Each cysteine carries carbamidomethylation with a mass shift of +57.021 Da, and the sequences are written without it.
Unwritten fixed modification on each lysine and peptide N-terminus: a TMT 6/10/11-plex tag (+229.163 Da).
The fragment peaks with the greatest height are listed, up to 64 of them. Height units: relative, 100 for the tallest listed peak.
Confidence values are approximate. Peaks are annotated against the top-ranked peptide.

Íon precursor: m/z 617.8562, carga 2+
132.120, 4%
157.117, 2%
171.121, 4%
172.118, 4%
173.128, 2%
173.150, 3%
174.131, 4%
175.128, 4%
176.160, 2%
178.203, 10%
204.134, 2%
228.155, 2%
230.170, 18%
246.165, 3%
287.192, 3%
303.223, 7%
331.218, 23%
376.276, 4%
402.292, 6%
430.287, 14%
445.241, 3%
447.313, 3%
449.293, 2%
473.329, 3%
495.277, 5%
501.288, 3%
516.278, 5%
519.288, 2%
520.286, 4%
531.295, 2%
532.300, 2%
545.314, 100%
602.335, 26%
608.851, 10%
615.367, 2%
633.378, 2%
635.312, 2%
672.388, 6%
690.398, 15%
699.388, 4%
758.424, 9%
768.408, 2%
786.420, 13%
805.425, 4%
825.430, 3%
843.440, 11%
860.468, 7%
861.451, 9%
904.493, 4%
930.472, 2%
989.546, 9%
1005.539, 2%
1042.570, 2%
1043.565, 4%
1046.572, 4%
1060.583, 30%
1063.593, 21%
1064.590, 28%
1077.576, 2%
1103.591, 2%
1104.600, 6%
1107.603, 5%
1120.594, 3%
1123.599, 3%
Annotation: no ion series assigned
Leading candidate: unidentified
Neutral mass: 1233.698 Da

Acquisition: Organism of origin: Mus musculus. Sample details: run type: fraction series; material: liver; genotype: Hlcs floxed; time: 24 h fasted; tmt mix: eGFP-injected control and iCre-injected Hlcs liver knockout; fraction: 9. The digesting enzyme was trypsin. How were the spectra acquired? On Orbitrap Fusion Lumos, using HCD.